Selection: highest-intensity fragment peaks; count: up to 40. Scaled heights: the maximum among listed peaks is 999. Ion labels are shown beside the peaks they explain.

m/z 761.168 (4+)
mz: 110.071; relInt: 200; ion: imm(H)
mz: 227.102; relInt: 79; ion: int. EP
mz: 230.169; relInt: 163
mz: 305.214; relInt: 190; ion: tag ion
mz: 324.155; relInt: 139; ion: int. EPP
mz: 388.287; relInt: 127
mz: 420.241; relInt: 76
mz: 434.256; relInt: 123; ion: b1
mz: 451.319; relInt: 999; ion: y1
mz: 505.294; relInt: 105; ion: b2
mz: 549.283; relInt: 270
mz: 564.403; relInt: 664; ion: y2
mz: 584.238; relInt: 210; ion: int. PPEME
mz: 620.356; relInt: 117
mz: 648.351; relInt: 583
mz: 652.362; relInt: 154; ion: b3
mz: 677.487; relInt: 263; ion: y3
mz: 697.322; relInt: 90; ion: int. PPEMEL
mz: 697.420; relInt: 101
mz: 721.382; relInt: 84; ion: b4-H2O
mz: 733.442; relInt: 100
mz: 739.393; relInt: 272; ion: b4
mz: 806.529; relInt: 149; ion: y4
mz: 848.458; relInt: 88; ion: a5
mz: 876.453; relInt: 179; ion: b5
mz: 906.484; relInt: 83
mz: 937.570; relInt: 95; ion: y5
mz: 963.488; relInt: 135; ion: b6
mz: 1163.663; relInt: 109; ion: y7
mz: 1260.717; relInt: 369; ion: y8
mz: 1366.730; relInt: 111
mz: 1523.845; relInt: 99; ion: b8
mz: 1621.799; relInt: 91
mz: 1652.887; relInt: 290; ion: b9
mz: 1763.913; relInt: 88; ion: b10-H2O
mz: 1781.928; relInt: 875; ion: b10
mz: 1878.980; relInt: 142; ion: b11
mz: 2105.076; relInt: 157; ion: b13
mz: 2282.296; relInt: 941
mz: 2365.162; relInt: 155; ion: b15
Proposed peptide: [TMTpro]-EAFSHSQK[TMTpro]EEPPEMELLK[TMTpro] [almost certain, 99%]
Elemental formula: C117[13C]21H220N26[15N]6O41S
Monoisotopic mass: 3040.6361 Da
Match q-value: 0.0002
Neutral mass: 3040.643 Da
Residues the ladder does not order: Q7-K8, P12-E13

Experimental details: Sample source (organism): Mus musculus. The sample: strain: C57BL/6J; genotype: wild type; mixed in run: ages 6, 15, 24 and 30 months. Proteins were subjected to digestion with trypsin. The mass spectrometer used for acquisition was Orbitrap Fusion Lumos.